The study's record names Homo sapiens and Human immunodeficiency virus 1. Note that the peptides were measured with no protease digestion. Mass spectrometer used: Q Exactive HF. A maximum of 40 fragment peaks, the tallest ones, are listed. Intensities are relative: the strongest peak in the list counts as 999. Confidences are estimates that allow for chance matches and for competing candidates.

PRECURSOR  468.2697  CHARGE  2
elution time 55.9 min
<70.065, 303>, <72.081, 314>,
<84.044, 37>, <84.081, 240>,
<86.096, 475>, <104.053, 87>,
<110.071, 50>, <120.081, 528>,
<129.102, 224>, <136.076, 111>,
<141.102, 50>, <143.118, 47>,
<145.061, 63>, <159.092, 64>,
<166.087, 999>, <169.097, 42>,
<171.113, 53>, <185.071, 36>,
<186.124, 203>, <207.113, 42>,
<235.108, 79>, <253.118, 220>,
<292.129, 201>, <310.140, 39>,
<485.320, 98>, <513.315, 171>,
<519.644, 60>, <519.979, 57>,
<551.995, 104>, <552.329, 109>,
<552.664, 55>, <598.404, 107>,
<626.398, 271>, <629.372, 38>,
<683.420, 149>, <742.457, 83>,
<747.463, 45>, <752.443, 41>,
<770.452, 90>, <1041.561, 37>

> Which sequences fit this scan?
AARTIIGSF
Match probability: 99%

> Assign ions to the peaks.
166.087 y1, 120.081 imm. F, 86.096 imm. L/I, 626.398 b6, 253.118 y2, 292.129 y3-H2O, 513.315 b5, 683.420 b7, 598.404 a6, 485.320 a5, 770.452 b8, 742.457 a8, 235.108 y2-H2O, 145.061 internal GS, 171.113 internal IG, 143.118 internal IG-CO, 752.443 b8-H2O, 310.140 y3